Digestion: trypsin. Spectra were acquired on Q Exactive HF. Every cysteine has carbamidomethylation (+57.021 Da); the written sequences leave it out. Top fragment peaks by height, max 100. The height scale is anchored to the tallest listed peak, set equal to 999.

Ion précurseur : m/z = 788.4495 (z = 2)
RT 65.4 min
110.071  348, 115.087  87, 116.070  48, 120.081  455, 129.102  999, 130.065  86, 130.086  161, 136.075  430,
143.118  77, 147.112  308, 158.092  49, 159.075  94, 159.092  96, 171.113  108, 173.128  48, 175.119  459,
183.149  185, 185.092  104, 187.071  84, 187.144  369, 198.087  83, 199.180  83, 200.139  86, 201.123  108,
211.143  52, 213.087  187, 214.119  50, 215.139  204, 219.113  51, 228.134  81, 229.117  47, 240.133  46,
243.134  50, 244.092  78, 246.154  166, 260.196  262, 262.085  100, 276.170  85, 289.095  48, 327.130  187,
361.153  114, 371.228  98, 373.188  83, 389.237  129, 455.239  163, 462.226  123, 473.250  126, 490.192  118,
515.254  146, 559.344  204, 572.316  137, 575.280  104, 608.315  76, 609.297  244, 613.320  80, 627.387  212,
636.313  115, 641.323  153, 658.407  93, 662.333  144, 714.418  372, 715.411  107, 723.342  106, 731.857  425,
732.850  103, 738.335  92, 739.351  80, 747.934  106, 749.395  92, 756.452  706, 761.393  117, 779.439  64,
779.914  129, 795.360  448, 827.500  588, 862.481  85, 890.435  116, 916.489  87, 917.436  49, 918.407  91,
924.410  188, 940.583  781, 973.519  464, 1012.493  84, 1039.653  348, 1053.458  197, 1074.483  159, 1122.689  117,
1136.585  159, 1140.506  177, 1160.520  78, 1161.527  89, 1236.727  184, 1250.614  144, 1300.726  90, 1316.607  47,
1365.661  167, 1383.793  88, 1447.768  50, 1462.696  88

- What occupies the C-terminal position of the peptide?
  R (arginine).

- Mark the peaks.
  175.119 y(1); 627.387 y(5); 714.418 y(6); 827.500 y(7); 940.583 y(8); 1039.653 y(9); 1300.726 y(11); 276.170 b(2); 636.313 b(5); 749.395 b(6); 862.481 b(7); 158.092 y(1)-NH3; 1122.689 y(10)-CH4SO; 1236.727 y(11)-CH4SO; 715.411 y(12)-H2O 2+; 373.188 b(3)-NH3; 473.250 b(4)-CH4SO; 572.316 b(5)-CH4SO; 1383.793 b(12)-H2O; 756.452 prec-CH4SO 2+; 779.439 prec-H2O 2+; 361.153 internal NM[+15.9949]V; 120.081 imm(F)

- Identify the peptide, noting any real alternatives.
  KFNM[+15.9949]VIISPILER, 99%
Further peaks fit a co-eluting peptide: IPDNYGEEVGIELK, 2+, precursor 788.40. Ions: 147.112 y(1); 211.143 b(2); 260.196 y(2); 389.237 y(3); 559.344 y(5); 973.519 y(9); 1136.585 y(10); 1316.607 b(12); 1462.696 y(13)